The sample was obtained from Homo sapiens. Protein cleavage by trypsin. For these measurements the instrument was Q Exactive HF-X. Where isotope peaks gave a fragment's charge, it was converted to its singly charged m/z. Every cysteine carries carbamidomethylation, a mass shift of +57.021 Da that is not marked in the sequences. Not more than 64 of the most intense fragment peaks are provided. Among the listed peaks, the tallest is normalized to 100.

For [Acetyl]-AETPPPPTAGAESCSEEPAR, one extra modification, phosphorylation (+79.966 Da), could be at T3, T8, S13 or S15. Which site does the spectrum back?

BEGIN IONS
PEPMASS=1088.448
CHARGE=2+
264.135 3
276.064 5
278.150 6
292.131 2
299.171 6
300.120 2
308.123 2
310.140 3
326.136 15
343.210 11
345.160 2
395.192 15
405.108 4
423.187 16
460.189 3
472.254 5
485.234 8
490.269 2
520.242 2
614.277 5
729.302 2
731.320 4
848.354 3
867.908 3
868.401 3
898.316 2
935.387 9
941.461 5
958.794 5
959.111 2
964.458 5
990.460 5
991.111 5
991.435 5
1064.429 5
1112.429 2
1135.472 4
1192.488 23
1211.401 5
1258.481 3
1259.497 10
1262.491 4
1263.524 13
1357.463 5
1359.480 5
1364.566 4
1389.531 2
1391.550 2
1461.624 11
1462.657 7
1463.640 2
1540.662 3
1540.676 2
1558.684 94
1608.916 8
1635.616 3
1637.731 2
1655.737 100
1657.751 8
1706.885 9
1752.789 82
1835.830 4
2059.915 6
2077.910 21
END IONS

Putting the modification on T3 matches y15 at 1558.684, y16 at 1655.737 and y17 at 1752.789; putting it on T8 does not. With the modification on T3 there is a fit to y15 at 1558.684, y16 at 1655.737 and y17 at 1752.789; with it on S13 there is not. Compatible with y15 at 1558.684, y16 at 1655.737 and y17 at 1752.789: T3. Not compatible: S15. It is on T3, making the peptide [Acetyl]-AET[Phospho]PPPPTAGAESCSEEPAR.

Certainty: high
Interpreted peaks: 326.136 = b3-H3PO4, 343.210 = y3, 423.187 = b4-H3PO4, 472.254 = y4, 490.269 = internal PPPPT, 520.242 = b5-H3PO4, 731.320 = y14++, 848.354 = y7, 935.387 = y8, 1064.429 = y9, 1135.472 = y10, 1192.488 = y11, 1263.524 = y12, 1364.566 = y13, 1461.624 = y14, 1540.676 = y15-H2O, 1558.684 = y15, 1637.731 = y16-H2O, 1655.737 = y16, 1752.789 = y17, 1835.830 = y18-H3PO4